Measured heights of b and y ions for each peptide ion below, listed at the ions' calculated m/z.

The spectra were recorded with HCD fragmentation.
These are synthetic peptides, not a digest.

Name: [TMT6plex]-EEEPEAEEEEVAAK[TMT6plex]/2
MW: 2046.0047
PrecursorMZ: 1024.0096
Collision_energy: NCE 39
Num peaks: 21
359.213 54 b1
376.276 66 y1
447.313 57 y2
488.255 74 b2
518.350 52 y3
617.298 100 b3
617.418 30 y4
714.351 8 b4
746.461 16 y5
843.393 36 b5
875.504 13 y6
914.430 17 b6
1004.546 8 y7
1043.473 18 b7
1133.589 9 y8
1172.516 13 b8
1204.626 11 y9
1301.558 13 b9
1333.668 3 y10
1529.669 8 b11
1600.706 4 b12

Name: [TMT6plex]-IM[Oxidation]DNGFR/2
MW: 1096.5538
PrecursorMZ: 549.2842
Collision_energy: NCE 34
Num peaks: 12
175.119 31 y1
322.187 1 y2
343.254 15 b1
379.209 8 y3
490.290 4 b2
493.252 100 y4
605.317 26 b3
608.279 4 y5
719.360 2 b4
755.314 3 y6
776.381 7 b5
923.449 6 b6

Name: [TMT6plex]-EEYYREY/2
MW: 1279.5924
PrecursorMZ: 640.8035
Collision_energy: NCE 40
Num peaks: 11
182.081 21 y1
359.213 35 b1
467.225 12 y3
485.745 25 b5^2
488.255 100 b2
550.267 4 b6^2
630.288 24 y4
651.319 90 b3
793.352 21 y5
814.382 27 b4
922.394 20 y6

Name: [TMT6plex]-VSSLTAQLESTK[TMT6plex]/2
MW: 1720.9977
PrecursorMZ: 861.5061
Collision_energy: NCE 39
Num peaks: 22
329.239 100 b1
376.276 71 y1
416.271 51 b2
477.323 41 y2
503.303 81 b3
564.355 88 y3
616.387 61 b4
693.398 50 y4
717.434 62 b5
788.472 44 b6
806.482 44 y5
916.530 61 b7
934.541 26 y6
1005.578 28 y7
1029.614 22 b8
1106.625 25 y8
1158.657 18 b9
1219.710 8 y9
1245.689 4 b10
1306.742 7 y10
1346.736 2 b11
1393.774 17 y11

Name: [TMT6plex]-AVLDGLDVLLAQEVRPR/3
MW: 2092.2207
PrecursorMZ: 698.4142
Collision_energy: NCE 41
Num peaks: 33
175.119 10 y1
264.174 12 y4^2
272.172 20 y2
301.207 19 b1
392.725 3 y6^2
400.276 26 b2
428.243 5 y7^2
484.785 8 y8^2
513.360 19 b3
527.341 9 y4
541.327 7 y9^2
590.862 22 y10^2
628.387 37 b4
648.375 3 y11^2
656.384 5 y5
685.408 48 b5
733.428 21 y13^2
784.442 9 y6
790.941 2 y14^2
798.492 10 b6
847.483 4 y15^2
855.480 22 y7
897.018 3 y16^2
911.535 2 b15^2
913.519 100 b7
960.062 2 b16^2
968.564 23 y8
1012.588 24 b8
1081.648 7 y9
1125.672 8 b9
1180.716 3 y10
1238.756 1 b10
1295.743 2 y11

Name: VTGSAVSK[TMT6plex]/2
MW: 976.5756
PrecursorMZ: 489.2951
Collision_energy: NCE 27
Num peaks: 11
201.123 20 b2
345.177 5 b4
376.276 20 y1
416.214 21 b5
439.761 12 y7^2
463.308 100 y2
515.282 7 b6
562.376 43 y3
633.413 26 y4
720.445 9 y5
777.467 41 y6

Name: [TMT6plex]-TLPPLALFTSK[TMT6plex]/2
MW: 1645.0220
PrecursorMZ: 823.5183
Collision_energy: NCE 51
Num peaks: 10
331.218 100 b1
376.276 12 y1
444.302 26 b2
463.308 14 y2
541.355 2 b3
564.355 11 y3
711.424 7 y4
751.492 2 b5
824.508 3 y5
895.545 2 y6